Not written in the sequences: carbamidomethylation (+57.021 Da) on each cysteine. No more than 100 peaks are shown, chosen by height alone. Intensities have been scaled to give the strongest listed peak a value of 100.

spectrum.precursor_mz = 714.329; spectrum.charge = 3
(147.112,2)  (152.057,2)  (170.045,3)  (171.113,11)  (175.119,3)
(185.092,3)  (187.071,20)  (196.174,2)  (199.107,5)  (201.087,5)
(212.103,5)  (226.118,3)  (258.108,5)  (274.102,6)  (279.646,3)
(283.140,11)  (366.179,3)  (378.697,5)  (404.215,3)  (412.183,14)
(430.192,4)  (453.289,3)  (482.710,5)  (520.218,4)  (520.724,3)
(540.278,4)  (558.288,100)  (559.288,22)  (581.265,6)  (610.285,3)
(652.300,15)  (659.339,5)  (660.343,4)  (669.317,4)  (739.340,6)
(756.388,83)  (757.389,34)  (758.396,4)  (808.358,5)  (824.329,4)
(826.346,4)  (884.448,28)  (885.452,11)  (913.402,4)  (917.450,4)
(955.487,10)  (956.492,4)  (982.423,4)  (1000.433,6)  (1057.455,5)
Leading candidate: SPGPNQASSSSGEAGAPTPGGAEK (99%)
PTMs: none; Monoisotopic mass: 2139.9669 Da; Intensity explained: 91%; Bonds covered: 14 of 23; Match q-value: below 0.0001; Protein's organism: Phaeocystis antarctica; Neutral mass: 2139.965 Da; Residues whose order the peaks leave open: S1-P2, G3-Q6, G15-A16, P19-G20, G21-E23
Fragment annotation: y1 at 147.112, y4 at 404.215, y6 at 558.288, y6++ at 279.646, y7 at 659.339, y8 at 756.388, y8++ at 378.697, y10 at 884.448, y11 at 955.487, b2 at 185.092, b6 at 581.265, b7 at 652.300, b8 at 739.340, b10 at 913.402, b11 at 1000.433, b12 at 1057.455, y6-H2O at 540.278, b9-H2O at 808.358, b11-H2O at 982.423, PT-CO internal at 171.113, GE internal at 187.071, PT internal at 199.107, EA internal at 201.087, PN internal at 212.103, GAP internal at 226.118, GEA internal at 258.108, SGE internal at 274.102, PGGA internal at 283.140, PGPN internal at 366.179, PGGAE internal at 412.183, y6 M+1 at 559.288, y7 M+1 at 660.343, y8 M+1 at 757.389, y8 M+2 at 758.396, y10 M+1 at 885.452, y11 M+1 at 956.492

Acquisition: The origin of the sample is Phaeocystis antarctica. Tryptic digests of culture proteins; trap and C18 reverse-phase nano-LC (140 min gradient) on a Q Exactive Orbitrap, data-dependent top-10 MS2, label-free. For digestion, trypsin was used. Spectra were acquired on Q Exactive.